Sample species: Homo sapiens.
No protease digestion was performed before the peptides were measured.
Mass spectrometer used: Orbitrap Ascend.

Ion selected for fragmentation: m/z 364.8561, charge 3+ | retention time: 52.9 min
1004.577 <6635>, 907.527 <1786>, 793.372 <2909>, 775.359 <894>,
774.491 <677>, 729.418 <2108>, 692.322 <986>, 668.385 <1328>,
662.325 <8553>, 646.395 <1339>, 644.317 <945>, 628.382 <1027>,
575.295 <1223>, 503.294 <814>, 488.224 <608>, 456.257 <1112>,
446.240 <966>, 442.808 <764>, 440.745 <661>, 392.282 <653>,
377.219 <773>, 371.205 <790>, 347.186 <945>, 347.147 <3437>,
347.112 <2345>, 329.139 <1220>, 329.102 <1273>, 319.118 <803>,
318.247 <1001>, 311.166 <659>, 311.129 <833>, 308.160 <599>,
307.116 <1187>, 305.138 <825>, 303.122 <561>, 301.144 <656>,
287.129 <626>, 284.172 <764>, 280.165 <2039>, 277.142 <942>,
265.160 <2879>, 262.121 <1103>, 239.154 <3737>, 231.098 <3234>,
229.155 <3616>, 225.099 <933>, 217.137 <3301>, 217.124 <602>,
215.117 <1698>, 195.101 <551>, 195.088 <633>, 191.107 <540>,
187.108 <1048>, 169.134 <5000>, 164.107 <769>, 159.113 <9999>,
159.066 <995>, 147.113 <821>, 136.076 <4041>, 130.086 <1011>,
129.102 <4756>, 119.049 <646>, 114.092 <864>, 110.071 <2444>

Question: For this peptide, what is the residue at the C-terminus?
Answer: The residue is lysine (K).

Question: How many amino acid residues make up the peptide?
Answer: It contains 10 residues.

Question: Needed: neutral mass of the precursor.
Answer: Multiplying (m/z − 1.00728) by 3 gives a neutral mass of 1091.546 Da.

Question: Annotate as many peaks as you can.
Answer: a2 159.113; y6 662.325; y1-H2O 129.102; y7 793.372; immonium H 110.071; b6 575.295; b2 187.108; y1-NH3 130.086; y6-H2O 644.317; y7-H2O 775.359; y1 147.113; y3 371.205; y2 284.172

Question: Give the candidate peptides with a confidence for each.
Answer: SVLMSGFSHK (confident)

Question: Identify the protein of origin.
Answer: AMP deaminase 2 (AMPD2, Q01433), residues 747 to 756.

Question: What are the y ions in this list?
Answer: y1, y2, y3, y6 and y7.

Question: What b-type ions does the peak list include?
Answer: b2 and b6.

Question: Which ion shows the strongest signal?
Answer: At m/z 159.113: a2, corresponding to the first 2 residues (SV), charge 1+, minus CO.